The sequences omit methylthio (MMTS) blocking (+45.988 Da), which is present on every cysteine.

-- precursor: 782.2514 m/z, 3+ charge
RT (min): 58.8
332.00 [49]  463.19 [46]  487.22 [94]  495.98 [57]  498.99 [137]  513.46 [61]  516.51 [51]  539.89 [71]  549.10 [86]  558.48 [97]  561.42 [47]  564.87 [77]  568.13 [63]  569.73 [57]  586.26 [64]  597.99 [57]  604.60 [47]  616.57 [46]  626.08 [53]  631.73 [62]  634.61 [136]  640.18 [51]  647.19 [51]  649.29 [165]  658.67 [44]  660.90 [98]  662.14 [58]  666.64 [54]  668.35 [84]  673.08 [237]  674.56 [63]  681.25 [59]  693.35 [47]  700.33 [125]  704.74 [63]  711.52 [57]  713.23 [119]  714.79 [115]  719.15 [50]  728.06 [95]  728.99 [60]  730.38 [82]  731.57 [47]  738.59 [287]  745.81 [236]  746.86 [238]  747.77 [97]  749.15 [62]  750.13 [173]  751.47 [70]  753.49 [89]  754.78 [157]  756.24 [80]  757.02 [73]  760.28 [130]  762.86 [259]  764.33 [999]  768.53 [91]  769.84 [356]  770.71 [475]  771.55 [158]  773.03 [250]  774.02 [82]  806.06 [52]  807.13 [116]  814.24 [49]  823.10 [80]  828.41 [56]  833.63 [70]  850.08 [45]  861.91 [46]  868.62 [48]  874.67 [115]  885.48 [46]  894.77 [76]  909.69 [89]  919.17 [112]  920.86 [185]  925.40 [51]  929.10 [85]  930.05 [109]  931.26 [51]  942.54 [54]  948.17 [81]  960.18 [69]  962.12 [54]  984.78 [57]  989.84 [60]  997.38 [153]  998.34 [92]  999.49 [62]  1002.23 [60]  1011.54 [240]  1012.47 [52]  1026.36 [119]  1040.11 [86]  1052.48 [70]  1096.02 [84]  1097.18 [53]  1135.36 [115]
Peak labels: 487.22 y3 | 673.08 y5 | 919.17 y7 | 1135.36 y9 | 997.38 b8 | 549.10 b9++ | 649.29 b11++ | 930.05 b16++ | 1011.54 b17++ | 920.86 b16-H2O++ | 998.34 b8 isotope
Call: HCECSTDEVNSEDMDAYCR
ID confidence: 99%
Explained intensity: 15%
Source protein: Integrin beta-1 (ITGB1, P05556)

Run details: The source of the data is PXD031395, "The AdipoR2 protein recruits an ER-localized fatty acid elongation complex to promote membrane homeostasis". The study covers Caenorhabditis elegans and Homo sapiens. Conditions of this sample: material: whole worms; extract: anti-HA immunoprecipitate; method: Orbitrap Fusion, CID ion trap. The digestion used trypsin. The peptide ions were fragmented by CID. The fragment scans are low resolution (about ±0.5 m/z).